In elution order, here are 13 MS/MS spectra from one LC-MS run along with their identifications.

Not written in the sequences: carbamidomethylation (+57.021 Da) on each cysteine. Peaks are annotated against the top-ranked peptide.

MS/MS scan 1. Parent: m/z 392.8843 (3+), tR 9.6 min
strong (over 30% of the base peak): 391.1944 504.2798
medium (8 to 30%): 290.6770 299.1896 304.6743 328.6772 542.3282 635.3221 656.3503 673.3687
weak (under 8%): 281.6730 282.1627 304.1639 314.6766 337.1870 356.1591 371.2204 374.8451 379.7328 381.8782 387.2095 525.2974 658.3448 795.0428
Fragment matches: y2 at 304.1639 | b6-NH3^2 at 328.6772 | b6^2 at 337.1870 | prec-NH3^3 at 387.2095 | y3 at 391.1944 | y4 at 504.2798 | b5-NH3 at 525.2974 | b5 at 542.3282 | y5 at 635.3221 | b6-NH3 at 656.3503 | b6 at 673.3687
Likeliest peptide: KKVGEMISER [fairly high]
Mass error: -1.8 ppm
Intensity explained: 68%
Bond coverage: 4 of 9
Order taken from the database: K1-E5, E9-R10

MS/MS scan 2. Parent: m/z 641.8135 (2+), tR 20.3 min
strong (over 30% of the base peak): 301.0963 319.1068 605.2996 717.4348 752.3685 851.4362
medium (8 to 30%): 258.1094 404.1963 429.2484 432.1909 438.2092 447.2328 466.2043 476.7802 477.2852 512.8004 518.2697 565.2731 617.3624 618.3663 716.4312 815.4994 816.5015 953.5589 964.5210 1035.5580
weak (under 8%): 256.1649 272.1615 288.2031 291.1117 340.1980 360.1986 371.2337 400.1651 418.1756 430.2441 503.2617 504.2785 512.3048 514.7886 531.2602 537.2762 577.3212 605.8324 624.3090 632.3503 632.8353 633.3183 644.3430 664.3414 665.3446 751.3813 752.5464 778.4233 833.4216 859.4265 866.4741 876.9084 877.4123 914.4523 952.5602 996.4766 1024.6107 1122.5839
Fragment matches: internal SAI at 272.1615 | a3 at 291.1117 | b3-H2O at 301.0963 | b3 at 319.1068 | y4 at 360.1986 | a4 at 404.1963 | b4 at 432.1909 | y5 at 447.2328 | a5 at 503.2617 | y6 at 518.2697 | b5 at 531.2602 | y7 at 605.2996 | y8 at 752.3685 | y9-H2O at 833.4216 | y9 at 851.4362 | y10 at 964.5210 | y11 at 1035.5580 | y12 at 1122.5839
Likeliest peptide: CSAIVFSASGGAR [high]
Mass error: -0.9 ppm
Intensity explained: 56%
Bond coverage: 9 of 12
Order taken from the database: G10-R13
Apparently also in the isolation window: AGEAHVVLSLER, 2+, precursor 640.85. Ions: b3 at 258.1094 | b5 at 466.2043 | y4 at 504.2785 | b6 at 565.2731 | y5 at 617.3624 | b7 at 664.3414 | y6 at 716.4312 | y7 at 815.4994 | y8 at 952.5602

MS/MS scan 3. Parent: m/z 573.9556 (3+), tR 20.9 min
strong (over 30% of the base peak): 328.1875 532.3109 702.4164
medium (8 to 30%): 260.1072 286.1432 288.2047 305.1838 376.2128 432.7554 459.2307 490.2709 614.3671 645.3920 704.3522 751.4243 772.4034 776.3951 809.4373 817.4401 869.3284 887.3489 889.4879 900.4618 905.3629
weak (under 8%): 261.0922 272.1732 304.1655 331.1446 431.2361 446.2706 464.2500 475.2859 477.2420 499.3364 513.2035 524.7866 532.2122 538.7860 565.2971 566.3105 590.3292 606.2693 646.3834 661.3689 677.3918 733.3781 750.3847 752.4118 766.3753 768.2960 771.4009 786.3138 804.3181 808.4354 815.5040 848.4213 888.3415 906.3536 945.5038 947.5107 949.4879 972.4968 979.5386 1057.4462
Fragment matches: y3 at 305.1838 | y5 at 475.2859 | b8-H2O at 513.2035 | y6 at 532.3109 | y7 at 645.3920 | y8 at 702.4164 | y19-H2O^2 at 772.4034 | b11-H2O at 786.3138 | b11 at 804.3181 | y9 at 815.5040 | b12-H2O at 887.3489 | b12 at 905.3629 | b14-H2O at 1057.4462
Likeliest peptide: GTSGGGGGTGDTIGIGGIGTK [fairly high]
Mass error: +0.9 ppm
Intensity explained: 39%
Bond coverage: 7 of 20
Order taken from the database: G1-D11, G17-I18, G19-K21
Apparently also in the isolation window: VCLDALSASGR, 2+, precursor 574.79. Ions: b2 at 260.1072 | y5 at 477.2420 | y6 at 590.3292 | y7 at 661.3689 | y8 at 776.3951

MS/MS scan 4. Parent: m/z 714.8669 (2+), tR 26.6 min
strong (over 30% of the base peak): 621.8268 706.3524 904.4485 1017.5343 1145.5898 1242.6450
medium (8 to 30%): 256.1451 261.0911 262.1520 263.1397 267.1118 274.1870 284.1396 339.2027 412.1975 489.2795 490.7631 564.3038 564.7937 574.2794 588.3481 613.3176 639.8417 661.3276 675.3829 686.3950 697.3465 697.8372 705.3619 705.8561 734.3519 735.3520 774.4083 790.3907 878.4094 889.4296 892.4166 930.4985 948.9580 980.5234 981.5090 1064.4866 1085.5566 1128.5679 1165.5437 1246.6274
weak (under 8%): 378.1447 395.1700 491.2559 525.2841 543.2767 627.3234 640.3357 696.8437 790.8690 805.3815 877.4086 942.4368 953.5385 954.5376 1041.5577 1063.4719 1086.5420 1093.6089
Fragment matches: a2 at 256.1451 | y2 at 262.1520 | b2 at 284.1396 | internal PQL at 339.2027 | b3-NH3 at 395.1700 | b3 at 412.1975 | y4 at 489.2795 | b4 at 525.2841 | y10-NH3^2 at 564.7937 | y5 at 588.3481 | y11-NH3^2 at 613.3176 | y11^2 at 621.8268 | y6 at 675.3829 | prec-H2O^2 at 705.8561 | prec-NH3^2 at 706.3524 | y8 at 904.4485 | y9 at 1017.5343 | y10-NH3 at 1128.5679 | y10 at 1145.5898 | y11 at 1242.6450
Likeliest peptide: WPQLNDSVNLSR [high]
Mass error: +2.5 ppm
Intensity explained: 53%
Bond coverage: 8 of 11
Order taken from the database: N5-D6, N9-L10, S11-R12

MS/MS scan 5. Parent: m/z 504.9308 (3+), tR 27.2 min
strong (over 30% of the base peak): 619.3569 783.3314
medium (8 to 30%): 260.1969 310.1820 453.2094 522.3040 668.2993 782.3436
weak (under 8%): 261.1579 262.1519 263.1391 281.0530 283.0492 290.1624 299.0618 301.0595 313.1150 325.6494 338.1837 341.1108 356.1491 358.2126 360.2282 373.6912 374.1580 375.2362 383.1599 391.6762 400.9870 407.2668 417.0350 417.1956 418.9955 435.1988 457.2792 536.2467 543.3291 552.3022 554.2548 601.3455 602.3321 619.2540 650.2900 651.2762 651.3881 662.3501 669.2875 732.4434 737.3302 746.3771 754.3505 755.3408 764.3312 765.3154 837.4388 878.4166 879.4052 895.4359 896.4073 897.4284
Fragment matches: y2 at 260.1969 | y6^2 at 373.6912 | b4 at 457.2792 | b5-H2O at 602.3321 | y6 at 746.3771
Likeliest peptide: KQSLYFPEEMLK [fairly high]
Mass error: +0.8 ppm
Intensity explained: 7%
Bond coverage: 3 of 11
Order taken from the database: K1-L4, Y5-F6, P7-M10, L11-K12
Apparently also in the isolation window: HSLDTNNIPFLSR, 3+, precursor 505.26. Ions: y2 at 262.1519 | b3 at 338.1837 | y3 at 375.2362 | b4 at 453.2094 | y4 at 522.3040 | b5 at 554.2548 | y5 at 619.3569 | b6 at 668.2993 | y6 at 732.4434 | b7 at 782.3436

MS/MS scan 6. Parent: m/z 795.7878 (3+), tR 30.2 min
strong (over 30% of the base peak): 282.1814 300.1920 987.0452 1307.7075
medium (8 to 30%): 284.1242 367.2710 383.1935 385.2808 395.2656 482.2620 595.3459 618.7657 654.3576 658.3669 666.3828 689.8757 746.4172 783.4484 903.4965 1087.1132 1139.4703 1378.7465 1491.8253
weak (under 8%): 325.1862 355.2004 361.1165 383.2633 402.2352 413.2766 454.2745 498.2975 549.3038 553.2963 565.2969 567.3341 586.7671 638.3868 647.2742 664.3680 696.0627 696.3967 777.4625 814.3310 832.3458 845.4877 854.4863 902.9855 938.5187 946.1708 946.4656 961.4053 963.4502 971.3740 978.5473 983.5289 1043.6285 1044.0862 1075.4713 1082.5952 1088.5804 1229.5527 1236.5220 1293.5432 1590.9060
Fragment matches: b3-H2O at 282.1814 | internal PAD at 284.1242 | b3 at 300.1920 | internal PQV at 325.1862 | internal PADV at 383.1935 | internal VVLA at 383.2633 | a4 at 385.2808 | b4-H2O at 395.2656 | y4 at 402.2352 | b4 at 413.2766 | internal PADVV at 482.2620 | internal PADVVL at 595.3459 | y12^2 at 654.3576 | y13^2 at 689.8757 | y20^3 at 696.0627 | b7 at 696.3967 | y14^2 at 746.4172 | y7 at 783.4484 | y16^2 at 845.4877 | y8 at 854.4863 | y18^2 at 938.5187 | y9 at 983.5289 | y19^2 at 987.0452 | y10 at 1082.5952 | y21^2 at 1087.1132 | y12 at 1307.7075 | y13 at 1378.7465 | y14 at 1491.8253 | y15 at 1590.9060
Likeliest peptide: LVSIPADVVLAPQVEAPRQPTGK [high]
Mass error: -0.5 ppm
Intensity explained: 74%
Bond coverage: 14 of 22
Order taken from the database: L1-V2, A6-D7, P12-Q13, P17-Q19, P20-K23
Apparently also in the isolation window: ACEAEGLTFIGPPASAM[+15.9949]DSMGEK, 3+, precursor 795.68. Ions: b3 at 361.1165 | b8 at 832.3458 | y11 at 1139.4703 | y12 at 1236.5220 | y13 at 1293.5432

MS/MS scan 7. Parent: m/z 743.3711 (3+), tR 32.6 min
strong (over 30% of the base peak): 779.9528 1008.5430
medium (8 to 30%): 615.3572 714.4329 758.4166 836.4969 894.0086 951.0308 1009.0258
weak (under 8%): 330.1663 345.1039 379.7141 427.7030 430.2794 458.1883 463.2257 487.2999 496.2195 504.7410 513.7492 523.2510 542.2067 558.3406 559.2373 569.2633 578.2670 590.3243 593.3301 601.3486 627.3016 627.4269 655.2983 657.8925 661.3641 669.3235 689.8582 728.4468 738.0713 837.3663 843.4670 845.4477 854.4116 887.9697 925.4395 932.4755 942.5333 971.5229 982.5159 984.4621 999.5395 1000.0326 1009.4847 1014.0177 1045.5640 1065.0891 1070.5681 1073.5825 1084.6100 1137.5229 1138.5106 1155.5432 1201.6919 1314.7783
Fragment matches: y4 at 430.2794 | y5 at 487.2999 | b5-NH3 at 523.2510 | y6 at 558.3406 | y7 at 615.3572 | b6 at 669.3235 | y8 at 728.4468 | b8-NH3 at 837.3663 | y9 at 843.4670 | b8 at 854.4116 | b9 at 925.4395 | y10 at 942.5333 | y11 at 1073.5825 | b11-H2O at 1137.5229 | b11-NH3 at 1138.5106 | b11 at 1155.5432
Likeliest peptide: QPNTVENAATEMVDLGAGGVVR [fairly high]
Mass error: +0.5 ppm
Intensity explained: 12%
Bond coverage: 11 of 21
Order taken from the database: Q1-E6, N7-A8, T10-E11, G19-R22

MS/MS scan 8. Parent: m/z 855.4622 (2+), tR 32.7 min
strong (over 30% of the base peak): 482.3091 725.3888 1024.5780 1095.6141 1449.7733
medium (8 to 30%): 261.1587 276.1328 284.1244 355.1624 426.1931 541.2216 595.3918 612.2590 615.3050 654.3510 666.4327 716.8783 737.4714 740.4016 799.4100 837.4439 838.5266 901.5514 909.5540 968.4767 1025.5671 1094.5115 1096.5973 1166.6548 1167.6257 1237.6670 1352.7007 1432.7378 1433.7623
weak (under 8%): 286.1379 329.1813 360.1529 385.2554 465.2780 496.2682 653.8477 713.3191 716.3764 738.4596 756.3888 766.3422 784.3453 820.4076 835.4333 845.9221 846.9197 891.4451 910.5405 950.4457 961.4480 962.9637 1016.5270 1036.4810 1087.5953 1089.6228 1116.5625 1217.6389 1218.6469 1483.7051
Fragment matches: b2 at 261.1587 | internal PDA at 284.1244 | internal PDAA at 355.1624 | internal FPD at 360.1529 | y3 at 385.2554 | y4-NH3 at 465.2780 | y4 at 482.3091 | internal PDAAAD at 541.2216 | y5 at 595.3918 | b6 at 615.3050 | y6 at 666.4327 | y15-H2O^2 at 716.3764 | y15-NH3^2 at 716.8783 | y15^2 at 725.3888 | y7 at 737.4714 | y8 at 838.5266 | y9 at 909.5540 | y10 at 1024.5780 | y11 at 1095.6141 | y12 at 1166.6548 | y14 at 1352.7007 | y15-NH3 at 1432.7378 | y15 at 1449.7733
Likeliest peptide: LFPDAAADATAALPPLR [high]
Mass error: -2.9 ppm
Intensity explained: 61%
Bond coverage: 12 of 16
Order taken from the database: L1-F2, D4-A5, P15-R17

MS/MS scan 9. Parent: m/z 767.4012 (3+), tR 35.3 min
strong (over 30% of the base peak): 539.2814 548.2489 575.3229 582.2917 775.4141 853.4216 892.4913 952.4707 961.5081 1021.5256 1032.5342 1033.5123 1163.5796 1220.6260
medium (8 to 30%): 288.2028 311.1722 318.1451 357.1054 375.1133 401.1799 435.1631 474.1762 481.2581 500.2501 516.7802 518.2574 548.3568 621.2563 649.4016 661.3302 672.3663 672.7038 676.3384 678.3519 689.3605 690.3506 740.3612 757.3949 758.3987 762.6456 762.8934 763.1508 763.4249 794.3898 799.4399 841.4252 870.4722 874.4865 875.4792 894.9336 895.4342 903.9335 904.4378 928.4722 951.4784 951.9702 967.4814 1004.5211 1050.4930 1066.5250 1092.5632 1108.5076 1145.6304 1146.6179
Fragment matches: y2 at 288.2028 | b6 at 539.2814 | y4 at 548.3568 | y5 at 649.4016 | y7 at 892.4913 | b10 at 967.4814 | y8 at 1021.5256 | y9 at 1092.5632 | y11 at 1220.6260
Likeliest peptide: GGLPDVSVQNIGAAEENTFLLR [fairly high]
Mass error: +0.4 ppm
Intensity explained: 17%
Bond coverage: 9 of 21
Order taken from the database: G1-V6, S7-N10, G12-A13, E16-N17, F19-L20, L21-R22
Apparently also in the isolation window: DDSGVFPGYTVPNVYDPMISK, 3+, precursor 767.70. Ions: b4 at 375.1133 | y5 at 575.3229 | y6 at 690.3506 | y9 at 1066.5250 | y10 at 1163.5796

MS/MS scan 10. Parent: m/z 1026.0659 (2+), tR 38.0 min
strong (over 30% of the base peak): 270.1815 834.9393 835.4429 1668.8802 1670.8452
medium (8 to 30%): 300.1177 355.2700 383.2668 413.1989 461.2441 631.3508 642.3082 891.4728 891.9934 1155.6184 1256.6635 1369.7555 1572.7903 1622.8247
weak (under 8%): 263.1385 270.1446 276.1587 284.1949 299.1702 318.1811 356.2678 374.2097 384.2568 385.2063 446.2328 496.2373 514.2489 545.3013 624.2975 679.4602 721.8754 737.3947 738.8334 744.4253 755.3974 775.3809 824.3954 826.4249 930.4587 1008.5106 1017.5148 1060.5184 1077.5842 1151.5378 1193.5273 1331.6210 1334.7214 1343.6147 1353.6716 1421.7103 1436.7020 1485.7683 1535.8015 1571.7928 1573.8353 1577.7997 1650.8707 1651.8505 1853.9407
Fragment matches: b3 at 270.1815 | internal VAL at 284.1949 | internal PSD at 300.1177 | a4 at 355.2700 | y3 at 374.2097 | b4 at 383.2668 | internal LPSD at 413.1989 | y4 at 461.2441 | internal PSDLT at 514.2489 | y6 at 631.3508 | internal PSDLTQ at 642.3082 | y7 at 744.4253 | y15-NH3^2 at 826.4249 | y15^2 at 834.9393 | y15^2 isotope at 835.4429 | y16^2 at 891.4728 | y10 at 1155.6184 | y11 at 1256.6635 | y12 at 1369.7555 | y14 at 1571.7928 | y14 isotope at 1572.7903 | b15-NH3 at 1573.8353 | y15-H2O at 1650.8707 | y15-NH3 at 1651.8505 | y15 at 1668.8802
Likeliest peptide: VVALPSDLTQPWLGLSQAR [high]
Mass error: -1.9 ppm
Intensity explained: 69%
Bond coverage: 10 of 18
Order taken from the database: V1-A3, S6-D7, Q10-W12, G14-L15, Q17-R19
Apparently also in the isolation window: VAFISGGSSGINLGIAESFVK, 2+, precursor 1027.05. Ions: b3 at 318.1811 | y10 at 1077.5842 | y13 at 1334.7214 | y16 at 1535.8015 | y17 at 1622.8247

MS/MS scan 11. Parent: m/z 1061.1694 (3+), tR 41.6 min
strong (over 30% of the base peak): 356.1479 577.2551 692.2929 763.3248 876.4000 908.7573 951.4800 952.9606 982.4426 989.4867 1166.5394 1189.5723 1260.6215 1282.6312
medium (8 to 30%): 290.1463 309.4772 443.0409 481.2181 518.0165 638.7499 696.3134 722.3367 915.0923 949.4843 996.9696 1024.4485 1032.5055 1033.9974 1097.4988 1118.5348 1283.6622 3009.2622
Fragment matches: y2 at 290.1463 | internal PEE at 356.1479 | y5 at 577.2551 | y6 at 692.2929 | b6 at 696.3134 | y7 at 763.3248 | y8 at 876.4000 | b9 at 982.4426 | y9 at 989.4867 | b19^2 at 996.9696 | b20^2 at 1032.5055 | y10 at 1118.5348 | b11 at 1166.5394 | y11 at 1189.5723 | y12 at 1260.6215
Likeliest peptide: CAHVDLSAQPSPEEVTSLAAELLADSAEDR [fairly high]
Mass error: -0.5 ppm
Intensity explained: 63%
Bond coverage: 12 of 29
Order taken from the database: C1-L6, S7-Q9, P10-S11, P12-L18, S26-E28, D29-R30

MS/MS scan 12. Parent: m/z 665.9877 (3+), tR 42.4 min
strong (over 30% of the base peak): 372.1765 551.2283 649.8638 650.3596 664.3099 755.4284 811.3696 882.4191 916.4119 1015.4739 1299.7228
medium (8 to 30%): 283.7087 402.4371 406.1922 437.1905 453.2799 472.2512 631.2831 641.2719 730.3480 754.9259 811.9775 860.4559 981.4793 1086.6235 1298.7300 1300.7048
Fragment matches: y6^2 at 406.1922 | y4 at 551.2283 | b6 at 631.2831 | y5 at 664.3099 | b7 at 730.3480 | y6 at 811.3696 | y7 at 882.4191 | b9 at 916.4119 | y8 at 981.4793 | b10 at 1015.4739
Likeliest peptide: FGAPEEVADVVAFLCSER [fairly high]
Mass error: +0.2 ppm
Intensity explained: 48%
Bond coverage: 8 of 17
Order taken from the database: F1-E6, A8-D9, C15-R18

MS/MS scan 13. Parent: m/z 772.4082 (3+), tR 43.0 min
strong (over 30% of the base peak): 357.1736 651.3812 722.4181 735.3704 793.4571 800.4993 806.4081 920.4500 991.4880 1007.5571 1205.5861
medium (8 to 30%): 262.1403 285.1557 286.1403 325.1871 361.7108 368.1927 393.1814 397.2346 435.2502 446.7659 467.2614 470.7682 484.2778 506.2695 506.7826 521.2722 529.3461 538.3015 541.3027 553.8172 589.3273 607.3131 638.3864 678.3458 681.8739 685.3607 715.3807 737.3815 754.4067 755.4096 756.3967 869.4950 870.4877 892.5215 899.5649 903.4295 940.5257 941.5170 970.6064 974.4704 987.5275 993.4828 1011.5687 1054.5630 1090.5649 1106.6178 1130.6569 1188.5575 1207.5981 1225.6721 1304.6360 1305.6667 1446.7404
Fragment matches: y2 at 262.1403 | internal NVA at 285.1557 | internal AVD at 286.1403 | internal APGV at 325.1871 | y7^2 at 368.1927 | y3 at 393.1814 | internal PGVNV at 467.2614 | y4 at 506.2695 | internal PGVNVA at 538.3015 | y5 at 607.3131 | y6 at 678.3458 | b7 at 685.3607 | y7 at 735.3704 | b8 at 756.3967 | y8 at 806.4081 | b9 at 869.4950 | y9-NH3 at 903.4295 | y9 at 920.4500 | b10 at 940.5257 | y10-NH3 at 974.4704 | y10 at 991.4880 | b11 at 1011.5687 | y11 at 1090.5649 | y12-NH3 at 1188.5575 | y12 at 1205.5861 | b13 at 1225.6721 | y13 at 1304.6360 | y15 at 1446.7404
Likeliest peptide: FAPGVNVAIAAVDVANAGATLMDK [high]
Mass error: +1.6 ppm
Intensity explained: 56%
Bond coverage: 16 of 23
Order taken from the database: F1-V7, D23-K24

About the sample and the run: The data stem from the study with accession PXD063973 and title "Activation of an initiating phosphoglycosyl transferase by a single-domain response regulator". The analysed material came from Myxococcus xanthus DK 1622. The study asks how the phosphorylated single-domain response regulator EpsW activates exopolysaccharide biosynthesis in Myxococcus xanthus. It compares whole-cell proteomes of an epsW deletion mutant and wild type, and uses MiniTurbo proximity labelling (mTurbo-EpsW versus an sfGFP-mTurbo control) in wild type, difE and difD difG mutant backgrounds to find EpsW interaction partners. Conditions of this sample: strain: DK1622 background; material: cells. Enzyme used for proteolysis: trypsin. Fragmentation: HCD; instrument: Orbitrap Exploris 480.